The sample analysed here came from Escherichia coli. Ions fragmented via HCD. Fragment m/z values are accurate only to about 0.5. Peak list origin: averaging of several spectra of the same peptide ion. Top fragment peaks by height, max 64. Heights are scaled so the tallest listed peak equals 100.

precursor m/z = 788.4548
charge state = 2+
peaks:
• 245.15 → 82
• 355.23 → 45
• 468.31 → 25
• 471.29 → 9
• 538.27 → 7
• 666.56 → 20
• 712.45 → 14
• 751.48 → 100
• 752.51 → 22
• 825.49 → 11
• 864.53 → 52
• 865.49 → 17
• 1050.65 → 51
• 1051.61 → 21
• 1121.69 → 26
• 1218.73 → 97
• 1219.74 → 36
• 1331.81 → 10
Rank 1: LMLPAWLGAGTAL(+6)QK (very likely, 90%)
PTMs: a heavy SILAC label on L13; Molecular formula: C67[13C]6H120N18O18S; Cleavages seen: 6 of 14; Protein match: Phosphoenolpyruvate carboxylase (ppc, P00864); Organism: Escherichia coli; Order not shown by the fragments: L1-M2, G8-K15
Peak annotations:
  245.15 b2
  666.56 y13++
  712.45 b6
  751.48 y8
  752.51 y8 M+1
  825.49 b7
  864.53 y9
  865.49 y9 M+1
  1050.65 y10
  1051.61 y10 M+1
  1121.69 y11
  1218.73 y12
  1219.74 y12 M+1
  1331.81 y13